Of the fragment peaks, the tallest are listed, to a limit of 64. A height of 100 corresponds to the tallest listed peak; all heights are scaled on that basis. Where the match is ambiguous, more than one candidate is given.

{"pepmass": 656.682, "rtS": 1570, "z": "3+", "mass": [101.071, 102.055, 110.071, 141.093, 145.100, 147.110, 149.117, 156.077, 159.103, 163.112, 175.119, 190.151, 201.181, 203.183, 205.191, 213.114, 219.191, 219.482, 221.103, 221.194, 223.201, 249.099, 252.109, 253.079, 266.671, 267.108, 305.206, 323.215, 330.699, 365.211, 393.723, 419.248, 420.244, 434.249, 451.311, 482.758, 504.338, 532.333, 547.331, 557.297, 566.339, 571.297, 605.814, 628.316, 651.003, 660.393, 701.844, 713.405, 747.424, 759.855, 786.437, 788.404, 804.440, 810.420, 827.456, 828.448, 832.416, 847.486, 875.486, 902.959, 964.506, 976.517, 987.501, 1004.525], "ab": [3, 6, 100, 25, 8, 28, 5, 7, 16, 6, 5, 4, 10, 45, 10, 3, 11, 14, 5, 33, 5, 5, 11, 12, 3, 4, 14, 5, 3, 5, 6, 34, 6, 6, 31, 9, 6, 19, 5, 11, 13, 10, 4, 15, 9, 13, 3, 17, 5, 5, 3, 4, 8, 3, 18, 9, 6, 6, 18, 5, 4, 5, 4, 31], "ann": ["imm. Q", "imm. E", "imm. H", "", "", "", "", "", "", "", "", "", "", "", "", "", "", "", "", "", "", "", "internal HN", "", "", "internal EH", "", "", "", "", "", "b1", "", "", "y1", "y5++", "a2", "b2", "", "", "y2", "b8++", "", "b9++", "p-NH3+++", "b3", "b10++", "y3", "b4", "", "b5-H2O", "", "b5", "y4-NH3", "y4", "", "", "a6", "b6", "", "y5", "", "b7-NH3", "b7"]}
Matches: {"(+304.21)-NIQSGAEHNFDK(+304.21)": "near certain, 99%"}
Modifications: an iTRAQ 8-plex tag on the N-terminus and an iTRAQ 8-plex tag on K12
Formula: C71[13C]14H134N24[15N]2O27
Monoisotopic mass: 1967.0322 Da
Observed mass: 1967.024 Da
Peptide ends: one end was not made by the enzyme

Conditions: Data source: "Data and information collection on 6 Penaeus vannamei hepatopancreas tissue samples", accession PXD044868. Organism(s): Penaeus vannamei. The sample: material: hepatopancreas; treatment: white spot syndrome virus infection; time: 12 h post infection. The digest was prepared with trypsin. Instrument used: Q Exactive HF.